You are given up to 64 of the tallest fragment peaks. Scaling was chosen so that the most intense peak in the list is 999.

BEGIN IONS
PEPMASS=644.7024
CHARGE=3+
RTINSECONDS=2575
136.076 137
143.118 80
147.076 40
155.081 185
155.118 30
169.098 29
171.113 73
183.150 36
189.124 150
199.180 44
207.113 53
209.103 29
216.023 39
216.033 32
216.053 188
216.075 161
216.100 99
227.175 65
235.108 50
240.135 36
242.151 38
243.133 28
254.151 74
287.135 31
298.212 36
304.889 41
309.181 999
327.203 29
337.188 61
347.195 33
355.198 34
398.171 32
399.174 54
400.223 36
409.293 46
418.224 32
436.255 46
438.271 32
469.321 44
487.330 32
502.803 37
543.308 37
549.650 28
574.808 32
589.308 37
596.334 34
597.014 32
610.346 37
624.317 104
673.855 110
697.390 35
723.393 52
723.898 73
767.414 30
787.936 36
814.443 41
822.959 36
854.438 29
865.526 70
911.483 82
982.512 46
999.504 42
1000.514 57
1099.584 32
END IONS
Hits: {"PGVTVKDVDQHAVVKAVAV": "99%"}
Modified residues: none | Calculated mass: 1931.0840 Da | Backbone bonds with an ion: 10 of 18 | Source protein: 40S ribosomal protein S19a (HERILL_LOCUS10445, A0A7R8UVJ5) | Position in protein: 2-20
Peak annotations: [(155.081, "b_2"), (189.124, "y_2"), (673.855, "b_13^2"), (624.317, "b_12^2"), (911.483, "b_9"), (254.151, "b_3"), (171.113, "y_2-H2O"), (723.898, "b_14^2+i"), (337.188, "b_4-H2O"), (723.393, "b_14^2"), (436.255, "b_5-H2O"), (814.443, "b_16-NH3^2"), (242.151, "int(AVA)"), (502.803, "y_10-NH3^2"), (822.959, "b_16^2"), (697.390, "b_7"), (355.198, "b_4"), (487.330, "y_5"), (327.203, "a_4")]

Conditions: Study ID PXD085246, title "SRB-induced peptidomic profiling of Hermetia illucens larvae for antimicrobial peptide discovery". This one is from Hermetia illucens. Sample conditions: material: whole larvae; time: fifth-instar larvae, 24 h after challenge; treatment: untreated control; extract: 8 M urea lysate, ultrafiltration filtrate (peptides). Sample preparation did not include digestion with a protease. Mass spectrometer Q Exactive HF-X, fragmentation HCD.